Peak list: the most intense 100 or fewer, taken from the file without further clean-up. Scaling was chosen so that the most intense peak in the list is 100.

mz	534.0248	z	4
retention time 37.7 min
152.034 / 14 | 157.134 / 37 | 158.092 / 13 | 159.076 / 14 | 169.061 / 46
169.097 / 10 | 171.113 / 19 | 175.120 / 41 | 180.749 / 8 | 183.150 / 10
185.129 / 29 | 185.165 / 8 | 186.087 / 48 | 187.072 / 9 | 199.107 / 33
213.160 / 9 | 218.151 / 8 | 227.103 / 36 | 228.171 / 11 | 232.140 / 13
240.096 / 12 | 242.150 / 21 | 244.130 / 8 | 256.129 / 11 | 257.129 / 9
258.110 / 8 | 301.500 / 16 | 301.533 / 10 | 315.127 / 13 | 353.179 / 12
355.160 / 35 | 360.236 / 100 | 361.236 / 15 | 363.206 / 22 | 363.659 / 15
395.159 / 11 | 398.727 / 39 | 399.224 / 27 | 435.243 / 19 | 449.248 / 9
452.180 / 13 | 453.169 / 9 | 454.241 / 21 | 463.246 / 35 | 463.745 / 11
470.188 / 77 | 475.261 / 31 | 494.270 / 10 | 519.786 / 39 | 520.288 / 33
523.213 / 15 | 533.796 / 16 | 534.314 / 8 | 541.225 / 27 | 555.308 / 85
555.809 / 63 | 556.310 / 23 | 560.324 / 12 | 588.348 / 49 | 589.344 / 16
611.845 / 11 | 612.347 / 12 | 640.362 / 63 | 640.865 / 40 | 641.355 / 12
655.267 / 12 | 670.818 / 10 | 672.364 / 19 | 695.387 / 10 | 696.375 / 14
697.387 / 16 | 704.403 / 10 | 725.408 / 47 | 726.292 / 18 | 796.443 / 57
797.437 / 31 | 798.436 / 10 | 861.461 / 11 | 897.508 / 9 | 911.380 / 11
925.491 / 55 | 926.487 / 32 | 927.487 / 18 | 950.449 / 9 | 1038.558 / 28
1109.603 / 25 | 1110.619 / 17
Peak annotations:
int. IA-CO: 157.134
a2: 158.092
int. DA-CO: 159.076
b2-NH3: 169.061
int. GI: 171.113
y1: 175.120
int. IA: 185.129
b2: 186.087
int. DA: 187.072
int. PE-CO: 199.107
int. PE: 227.103
y2: 232.140
int. EQ-H2O: 240.096
int. GIA: 242.150
int. DK: 244.130
int. EQ: 258.110
int. QDA: 315.127
int. PEQ: 355.160
y3: 360.236
y3 isotope: 361.236
y6++: 363.206
b4-NH3: 395.159
y7++: 398.727
y8-H2O++: 454.241
y8++: 463.246
y8++ isotope: 463.745
int. PEQD: 470.188
y4: 475.261
int. HLDK: 494.270
y9++: 519.786
y9++ isotope: 520.288
b5-NH3: 523.213
int. PEQDA: 541.225
y10++: 555.308
y10++ isotope: 555.809
y10++ 2nd isotope: 556.310
y5: 588.348
y11++: 611.845
y11++ isotope: 612.347
y12++: 640.362
y12++ isotope: 640.865
b6: 655.267
y13-H2O++: 695.387
y13++: 704.403
y6: 725.408
b7: 726.292
y7: 796.443
y16++: 861.461
b9: 911.380
y8: 925.491
y8 isotope: 926.487
y8 2nd isotope: 927.487
y9: 1038.558
y10: 1109.603
Top hit: ANPEQDAQGIAIEAHLDKGR - 0.99
Modifications: none; Calculated mass: 2132.0610 Da; Bond coverage: 16 of 19; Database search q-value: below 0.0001; Protein match: Translation initiation factor IF-2 (infB, A0ABY6IDD9); Taxon: Streptomyces peucetius; Neutral mass: 2132.070 Da

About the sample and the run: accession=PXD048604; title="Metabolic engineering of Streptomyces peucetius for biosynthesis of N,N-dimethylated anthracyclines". Sampled organism(s): Streptomyces peucetius subsp. caesius. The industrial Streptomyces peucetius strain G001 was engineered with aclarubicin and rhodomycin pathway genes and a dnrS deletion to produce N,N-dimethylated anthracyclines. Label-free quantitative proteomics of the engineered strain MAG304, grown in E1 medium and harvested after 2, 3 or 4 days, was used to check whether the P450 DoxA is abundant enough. Digestion of the proteins employed trypsin. Instrument: Q Exactive HF, HCD.